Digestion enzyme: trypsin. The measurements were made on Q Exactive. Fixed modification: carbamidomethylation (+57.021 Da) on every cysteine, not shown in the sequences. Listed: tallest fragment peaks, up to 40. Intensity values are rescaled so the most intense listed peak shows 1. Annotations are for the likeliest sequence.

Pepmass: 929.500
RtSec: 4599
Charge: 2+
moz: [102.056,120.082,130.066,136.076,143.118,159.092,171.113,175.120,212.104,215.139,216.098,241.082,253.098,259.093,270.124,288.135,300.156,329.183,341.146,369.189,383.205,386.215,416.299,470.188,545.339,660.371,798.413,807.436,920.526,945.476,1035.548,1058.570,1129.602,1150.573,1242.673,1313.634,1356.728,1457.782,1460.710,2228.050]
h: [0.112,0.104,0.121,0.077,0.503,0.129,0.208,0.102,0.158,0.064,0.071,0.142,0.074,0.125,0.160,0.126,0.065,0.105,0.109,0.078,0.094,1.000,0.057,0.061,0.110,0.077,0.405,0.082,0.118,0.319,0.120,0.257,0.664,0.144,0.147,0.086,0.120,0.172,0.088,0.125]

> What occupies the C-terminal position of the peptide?
Arginine, symbol R.

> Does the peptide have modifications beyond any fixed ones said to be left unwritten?
Nope.

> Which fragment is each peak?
{"y1": 175.120, "y3": 386.215, "y7": 798.413, "y8": 945.476, "y9": 1058.570, "y10": 1129.602, "y11": 1242.673, "y12": 1356.728, "y13": 1457.782, "b2": 288.135, "y3-NH3": 369.189, "b2-H2O": 270.124, "b3-H2O": 383.205, "internal PN": 212.104, "internal TI": 215.139, "internal TN": 216.098, "internal ITN": 329.183, "imm F": 120.082, "imm W": 159.092}

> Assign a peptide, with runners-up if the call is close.
WTITNIAIFPISDPNR - confident, 99%
Probably co-isolated: GIEEEPNEEGLQFYDDLFDELRK (3+, m/z 929.10): b2 171.113, b3 300.156, y3 416.299, y4 545.339, y5 660.371, y6 807.436, y7 920.526, y8 1035.548, y9 1150.573, y10 1313.634, y11 1460.710, y18 2228.050